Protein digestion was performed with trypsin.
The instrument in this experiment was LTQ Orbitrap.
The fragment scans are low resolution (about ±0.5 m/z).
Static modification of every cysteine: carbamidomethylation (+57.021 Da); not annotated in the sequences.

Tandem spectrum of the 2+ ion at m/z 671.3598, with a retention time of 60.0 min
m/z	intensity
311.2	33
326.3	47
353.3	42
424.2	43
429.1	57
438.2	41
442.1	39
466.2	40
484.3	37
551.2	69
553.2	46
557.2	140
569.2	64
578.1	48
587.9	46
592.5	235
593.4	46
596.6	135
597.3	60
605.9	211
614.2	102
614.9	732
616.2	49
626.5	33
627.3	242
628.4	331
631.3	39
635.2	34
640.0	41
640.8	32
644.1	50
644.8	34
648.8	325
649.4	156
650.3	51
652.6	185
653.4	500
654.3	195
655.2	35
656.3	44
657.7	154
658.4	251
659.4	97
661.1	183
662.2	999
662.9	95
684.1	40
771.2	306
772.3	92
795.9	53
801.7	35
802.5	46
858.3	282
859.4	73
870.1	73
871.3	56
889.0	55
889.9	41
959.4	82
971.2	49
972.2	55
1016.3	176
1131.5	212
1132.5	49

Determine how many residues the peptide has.
12 amino acid residues.

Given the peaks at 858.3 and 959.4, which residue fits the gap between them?
The gap equals 101.1 and corresponds to threonine (T), which has a residue mass of 101.0.

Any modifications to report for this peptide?
Yes. Reportable: a heavy SILAC label on R12.

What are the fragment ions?
y3: 429.1
b5-H2O: 466.2
b5: 484.3
b6-H2O: 553.2
y4: 557.2
y11-H2O 2+: 605.9
y11 2+: 614.9
a7: 656.3
y5: 658.4
y5 M+1: 659.4
p-H2O 2+: 662.2
b7: 684.1
y6: 771.2
y6 M+1: 772.3
y7: 858.3
y7 M+1: 859.4
y8: 959.4
y9: 1016.3
y10: 1131.5
y10 M+1: 1132.5

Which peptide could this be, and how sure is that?
LPDGTSLTQTFR(+6.02)
Conf.: near certain

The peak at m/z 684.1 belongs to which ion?
The peak at m/z 684.1 comes from b7, that is, the first 7 residues (LPDGTSL), charge 1+.

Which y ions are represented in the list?
y3, y4, y5, y6, y7, y8, y9, y10 and y11.

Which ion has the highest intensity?
m/z 662.2 is due to p-H2O 2+, that is, the whole peptide after loss of water.

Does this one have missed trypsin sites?
No, none.